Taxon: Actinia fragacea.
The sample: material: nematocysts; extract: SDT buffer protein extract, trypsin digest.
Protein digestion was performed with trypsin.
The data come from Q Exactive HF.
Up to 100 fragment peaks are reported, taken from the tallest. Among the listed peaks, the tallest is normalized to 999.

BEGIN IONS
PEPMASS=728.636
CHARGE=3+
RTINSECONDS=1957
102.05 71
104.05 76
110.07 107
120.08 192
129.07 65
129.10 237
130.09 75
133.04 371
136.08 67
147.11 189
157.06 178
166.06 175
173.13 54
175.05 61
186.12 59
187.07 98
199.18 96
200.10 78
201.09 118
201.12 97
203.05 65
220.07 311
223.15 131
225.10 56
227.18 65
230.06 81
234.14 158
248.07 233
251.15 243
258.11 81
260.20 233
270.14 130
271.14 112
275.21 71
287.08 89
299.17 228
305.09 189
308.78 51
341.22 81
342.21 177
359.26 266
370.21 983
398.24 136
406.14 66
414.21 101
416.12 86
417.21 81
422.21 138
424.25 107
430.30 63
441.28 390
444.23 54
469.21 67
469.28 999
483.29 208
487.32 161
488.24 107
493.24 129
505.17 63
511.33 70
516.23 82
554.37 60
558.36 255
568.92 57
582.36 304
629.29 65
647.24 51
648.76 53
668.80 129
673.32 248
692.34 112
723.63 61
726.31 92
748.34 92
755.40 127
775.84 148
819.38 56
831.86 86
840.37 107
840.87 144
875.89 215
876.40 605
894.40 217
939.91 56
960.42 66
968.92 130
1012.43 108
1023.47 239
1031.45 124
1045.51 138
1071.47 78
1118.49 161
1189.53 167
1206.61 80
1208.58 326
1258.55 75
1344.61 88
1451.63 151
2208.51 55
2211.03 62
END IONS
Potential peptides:
* C(+57.02)SGEAEVDFASHSDAQAGMSK (very strong)
Modifications: carbamidomethylation on C1
Elemental formula: C87H134N26O36S2
Monoisotopic mass: 2182.8895 Da
Share of listed intensity explained: 34%
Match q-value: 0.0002
From protein: Heterogeneous nuclear ribonucleoprotein F-like isoform X1 (LOC116303941, A0A6P8IT77)
Residues: 361-381
Annotated peaks: a1 (133.04), a2 (220.07), y1-H2O (129.10), b2 (248.07), y9 (894.40), y17²⁺ (875.89), Imm-F (120.08), y1 (147.11), b3 (305.09), y12 (1189.53), y11 (1118.49), y2 (234.14), y14 (1451.63), y15²⁺ (775.84), y16²⁺ M+1 (840.87), y4 (422.21), y19²⁺ (968.92), y5 (493.24), y13²⁺ (668.80), y10 (1031.45), AQA internal (271.14), y7 (692.34), y20²⁺ (1012.43), Imm-H (110.07), y16²⁺ (840.37), y14²⁺ (726.31), b3-H2O (287.08), y16-NH3²⁺ (831.86), b4-H2O (416.12), y10²⁺ (516.23), GEA internal (258.11), b2-H2O (230.06), Imm-M (104.05), y1-NH3 (130.09), Imm-E (102.05), b5 (505.17)